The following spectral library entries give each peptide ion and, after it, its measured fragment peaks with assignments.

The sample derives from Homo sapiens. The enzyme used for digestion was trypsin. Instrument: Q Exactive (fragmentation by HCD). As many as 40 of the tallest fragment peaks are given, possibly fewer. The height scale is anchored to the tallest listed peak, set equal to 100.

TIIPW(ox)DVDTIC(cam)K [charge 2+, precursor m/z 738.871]
110.07 14
120.08 12
129.10 40 y1-H2O+
130.09 13 y1-NH3+
133.04 10 immonium C(cam)
136.08 20
147.11 22 y1+
175.12 16
187.14 99 a2+
199.18 11 int. II-CO
215.14 100 b2+
223.11 37
227.17 11 int. II
246.18 16
251.10 19
300.13 14 int. PW(ox)
307.14 25 y2+
415.16 15 int. PW(ox)D
517.73 15 y8-H2O++
521.27 17 y4+
566.26 10 y9-H2O++
570.27 33
575.26 56 y9++
629.26 13 int. PW(ox)DVD
636.30 14 y5+
712.29 11
735.37 15 y6+
815.43 13
850.39 32 y7+
879.42 19
978.49 12
1034.46 49 y8-H2O+
1042.48 16
1052.47 22 y8+
1075.54 22
1131.51 14 y9-H2O+
1139.53 19
1149.52 82 y9+
1270.60 22
1334.60 14
Match probability: 0.90

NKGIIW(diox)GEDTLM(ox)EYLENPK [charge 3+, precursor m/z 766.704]
101.07 13
102.06 23 immonium E
110.07 18
120.08 32
129.10 100 y1-H2O+
130.09 15 y1-NH3+
131.12 13
136.08 29 immonium Y
147.11 28 y1+
166.09 15
175.12 14
199.07 13
199.18 39 int. II-CO
201.12 15
212.10 17 int. NP
215.14 20 int. TL
226.12 15 b2-NH3+
227.10 16
227.18 18 int. II
242.15 19
243.13 21 int. LE
243.15 14 b2+
244.09 15 int. EN
244.17 52 y2+
277.08 13 int. M(ox)E
358.21 31 y3+
371.19 14
413.25 31 b4+
487.25 28 y4+
526.33 32 b5+
600.33 36 y5+
744.40 26 b6+
749.39 14
763.40 53 y6+
892.44 55 y7+
896.41 14
975.47 38 y8-CH4SO+
1039.47 52 y8+
1115.52 15
1128.52 16 b10-H2O+
Match probability: 0.90

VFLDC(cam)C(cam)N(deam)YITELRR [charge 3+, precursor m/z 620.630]
120.08 55 immonium F
129.10 20
130.09 4
133.04 5 immonium C(cam)
136.08 6 immonium Y
147.11 8
169.13 8
171.11 6
175.12 13 y1+
197.13 5
199.11 8
201.12 4
219.15 48 a2+
233.16 8
247.14 24 b2+
260.20 11
298.18 8
375.22 3
436.10 4 int. DC(cam)C(cam)
475.77 100 y7++
482.30 3
510.28 6
533.29 10 y8++
569.81 5
582.31 6
613.30 10 y9++
657.37 6 y5-NH3+
664.20 4
674.39 4 y5+
693.32 37 y10++
750.83 40 y11++
760.39 5
776.43 4
807.37 48 y12++
841.44 9
880.90 16 y13++
942.49 19
950.54 15 y7+
1041.56 9
1048.54 5 y8-NH3+
Match probability: 0.99